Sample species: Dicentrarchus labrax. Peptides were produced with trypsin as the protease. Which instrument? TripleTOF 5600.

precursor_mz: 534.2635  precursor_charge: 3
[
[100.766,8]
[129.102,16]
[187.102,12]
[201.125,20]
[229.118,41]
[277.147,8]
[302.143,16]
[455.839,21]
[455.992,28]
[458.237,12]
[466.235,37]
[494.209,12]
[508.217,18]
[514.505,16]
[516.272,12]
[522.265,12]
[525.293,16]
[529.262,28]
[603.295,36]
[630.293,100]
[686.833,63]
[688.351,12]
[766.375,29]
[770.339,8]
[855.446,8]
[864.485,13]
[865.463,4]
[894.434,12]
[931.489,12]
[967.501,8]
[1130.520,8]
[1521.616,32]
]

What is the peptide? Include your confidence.
DIISDYKYHGAYR (99%)

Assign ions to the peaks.
201.125 = a2, 229.118 = b2, 466.235 = y4, 529.262 = y8++, 603.295 = y5, 630.293 = y10++, 686.833 = y11++

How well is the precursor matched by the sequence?
That is an error of +0.3 ppm, since the calculated m/z is 534.2633.